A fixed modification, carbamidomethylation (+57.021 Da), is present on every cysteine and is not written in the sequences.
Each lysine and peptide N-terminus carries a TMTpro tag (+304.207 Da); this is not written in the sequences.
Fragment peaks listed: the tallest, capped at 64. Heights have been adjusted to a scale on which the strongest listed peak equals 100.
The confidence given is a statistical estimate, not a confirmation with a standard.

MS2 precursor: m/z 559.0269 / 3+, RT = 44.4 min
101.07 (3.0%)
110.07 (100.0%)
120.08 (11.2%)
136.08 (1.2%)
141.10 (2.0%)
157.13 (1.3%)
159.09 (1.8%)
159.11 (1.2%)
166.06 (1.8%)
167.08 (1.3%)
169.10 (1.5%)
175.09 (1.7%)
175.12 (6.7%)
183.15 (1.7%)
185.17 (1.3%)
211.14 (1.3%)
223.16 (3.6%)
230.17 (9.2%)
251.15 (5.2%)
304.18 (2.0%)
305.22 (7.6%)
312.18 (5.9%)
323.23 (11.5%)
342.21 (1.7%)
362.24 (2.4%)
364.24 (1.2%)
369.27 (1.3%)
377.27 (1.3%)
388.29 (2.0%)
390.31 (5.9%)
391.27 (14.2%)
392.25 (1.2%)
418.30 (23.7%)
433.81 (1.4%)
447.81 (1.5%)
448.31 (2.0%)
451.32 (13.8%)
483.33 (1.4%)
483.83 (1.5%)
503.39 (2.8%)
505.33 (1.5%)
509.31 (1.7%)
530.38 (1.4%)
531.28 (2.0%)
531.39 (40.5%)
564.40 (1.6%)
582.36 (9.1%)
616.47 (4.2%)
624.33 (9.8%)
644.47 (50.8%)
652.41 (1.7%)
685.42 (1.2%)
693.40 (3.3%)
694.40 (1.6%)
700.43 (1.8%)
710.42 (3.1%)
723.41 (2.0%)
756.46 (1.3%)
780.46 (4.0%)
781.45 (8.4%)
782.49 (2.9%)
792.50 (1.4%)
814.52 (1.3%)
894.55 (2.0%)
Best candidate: LIIHLAQMK
Confidence: near certain, 99%
PTMs: only the fixed ones | Formula: C65[13C]14H137N15[15N]4O17S | Intensity explained: 72% | Backbone bonds with an ion: 8 of 8 | Protein: Transmembrane prolyl 4-hydroxylase (P4htm, Q8BG58) | Position in protein: 159-167 | Species: Mus musculus | Stretches of unproven order: none
Peaks accounted for: y1 451.32; y2 582.36; y3 710.42; y4 781.45; y5 894.55; b1 418.30; b2 531.39; b3 644.47; b4++ 391.27; b5++ 447.81; b6++ 483.33; y3-NH3 693.40; a1 390.31; a2 503.39; a3 616.47; int(IH-CO) 223.16; int(IH) 251.15; Imm-Q 101.07; Imm-H 110.07; whole tag 305.22; b6++ 13C 483.83

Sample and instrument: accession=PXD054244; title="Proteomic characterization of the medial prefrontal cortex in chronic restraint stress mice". Sampled organism(s): Mus musculus. The sample: material: medial prefrontal cortex. Protease used: trypsin. MS used: Orbitrap Fusion Lumos.